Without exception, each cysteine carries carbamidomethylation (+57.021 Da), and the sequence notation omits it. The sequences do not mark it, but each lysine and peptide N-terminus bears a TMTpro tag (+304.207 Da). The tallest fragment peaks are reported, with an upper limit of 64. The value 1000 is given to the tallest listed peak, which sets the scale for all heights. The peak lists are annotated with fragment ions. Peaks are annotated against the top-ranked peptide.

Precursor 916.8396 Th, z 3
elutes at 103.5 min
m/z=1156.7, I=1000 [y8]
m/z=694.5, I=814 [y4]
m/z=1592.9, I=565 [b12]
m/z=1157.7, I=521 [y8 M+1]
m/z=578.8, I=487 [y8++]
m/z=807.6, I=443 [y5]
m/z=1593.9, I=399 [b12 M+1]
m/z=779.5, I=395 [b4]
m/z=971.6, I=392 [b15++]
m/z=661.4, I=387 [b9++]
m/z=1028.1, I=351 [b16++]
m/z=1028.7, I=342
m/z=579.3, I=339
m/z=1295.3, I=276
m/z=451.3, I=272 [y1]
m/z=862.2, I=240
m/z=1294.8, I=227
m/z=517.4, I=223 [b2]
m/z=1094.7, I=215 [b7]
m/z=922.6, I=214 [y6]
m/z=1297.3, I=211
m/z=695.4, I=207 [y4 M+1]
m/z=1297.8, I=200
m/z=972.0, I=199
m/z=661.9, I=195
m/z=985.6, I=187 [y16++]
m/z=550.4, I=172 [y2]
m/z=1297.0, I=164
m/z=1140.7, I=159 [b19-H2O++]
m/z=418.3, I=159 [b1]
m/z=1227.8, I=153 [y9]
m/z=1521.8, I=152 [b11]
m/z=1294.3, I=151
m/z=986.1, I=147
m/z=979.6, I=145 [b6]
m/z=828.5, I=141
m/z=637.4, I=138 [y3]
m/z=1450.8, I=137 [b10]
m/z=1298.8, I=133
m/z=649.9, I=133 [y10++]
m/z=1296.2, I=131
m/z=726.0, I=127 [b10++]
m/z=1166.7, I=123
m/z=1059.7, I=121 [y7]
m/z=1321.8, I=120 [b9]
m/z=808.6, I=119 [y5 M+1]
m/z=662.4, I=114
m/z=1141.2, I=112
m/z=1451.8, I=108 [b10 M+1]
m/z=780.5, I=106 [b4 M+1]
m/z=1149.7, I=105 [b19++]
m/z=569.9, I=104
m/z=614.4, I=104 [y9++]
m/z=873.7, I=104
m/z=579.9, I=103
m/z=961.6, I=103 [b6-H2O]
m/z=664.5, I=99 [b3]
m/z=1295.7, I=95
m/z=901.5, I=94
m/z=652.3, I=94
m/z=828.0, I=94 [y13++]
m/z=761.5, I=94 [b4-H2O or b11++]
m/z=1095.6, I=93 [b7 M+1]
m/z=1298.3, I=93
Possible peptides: {"IVFDSIDNLEAAPHDIGSVK": "99%"}
Modifications: only the fixed ones; Chemical formula: C111[13C]14H200N26[15N]4O38; Measured neutral mass: 2747.497 Da; Order taken from the database: S5-I6, N8-L9

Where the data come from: Source organism: Macaca mulatta. Seminal fluid proteins digested on S-Trap micro with trypsin, labelled with TMTpro 18-plex in two plexes with pooled references; 2D reversed-phase fractionation (20 fractions), 140-min LC, Orbitrap Fusion SPS-MS3. Sample conditions: run type: fraction series; material: seminal fluid; mixed conditions: pre-THC, moderate THC, heavy THC and post-discontinuation samples plus pooled reference. The proteins underwent trypsin digestion. Spectrometer: Orbitrap Fusion. Fragments were measured at unit resolution, so match them within 0.5 m/z.